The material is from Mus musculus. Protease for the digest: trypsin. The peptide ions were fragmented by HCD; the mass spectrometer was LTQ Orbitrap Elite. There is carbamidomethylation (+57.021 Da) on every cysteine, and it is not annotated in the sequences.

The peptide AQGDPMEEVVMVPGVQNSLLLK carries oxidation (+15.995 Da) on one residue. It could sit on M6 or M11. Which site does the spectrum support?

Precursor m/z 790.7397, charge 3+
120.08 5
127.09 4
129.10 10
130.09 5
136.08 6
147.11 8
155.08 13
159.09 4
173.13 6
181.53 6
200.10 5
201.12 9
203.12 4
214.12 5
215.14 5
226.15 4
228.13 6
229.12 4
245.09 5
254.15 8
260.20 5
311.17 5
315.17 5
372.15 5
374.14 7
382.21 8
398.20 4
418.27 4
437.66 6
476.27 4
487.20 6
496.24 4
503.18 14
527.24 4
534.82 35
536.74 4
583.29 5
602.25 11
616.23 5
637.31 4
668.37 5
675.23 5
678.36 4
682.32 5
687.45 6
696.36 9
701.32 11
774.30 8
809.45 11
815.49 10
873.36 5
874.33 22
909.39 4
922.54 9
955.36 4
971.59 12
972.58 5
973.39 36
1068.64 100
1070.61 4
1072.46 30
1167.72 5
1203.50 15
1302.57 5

The signal assigned to b8 at 874.33, b9 at 973.39 and b10 at 1072.46 is compatible with M6 and not with M11. The modification sits at M6, so the peptide is AQGDPM(ox)EEVVMVPGVQNSLLLK.

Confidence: high
Interpreted peaks: 147.11 (y1), 260.20 (y2), 687.45 (y6), 815.49 (y7), 971.59 (y9), 1068.64 (y10), 534.82 (y10++), 1167.72 (y11), 200.10 (b2), 372.15 (b4), 616.23 (b6), 874.33 (b8), 973.39 (b9), 1072.46 (b10), 1203.50 (b11), 1302.57 (b12), 129.10 (y1-H2O), 130.09 (y1-NH3), 909.39 (b9-CH4SO), 127.09 (int(PG-CO)), 155.08 (int(PG)), 173.13 (int(SL-CO)), 201.12 (int(SL)), 228.13 (int(VQ)), 229.12 (int(EV)), 245.09 (int(PM(ox))), 254.15 (int(VPG)), 315.17 (int(NSL)), 374.14 (int(PM(ox)E)), 382.21 (int(PGVQ)), 503.18 (int(PM(ox)EE)), 583.29 (int(PGVQNS)), 602.25 (int(PM(ox)EEV)), 701.32 (int(PM(ox)EEVV))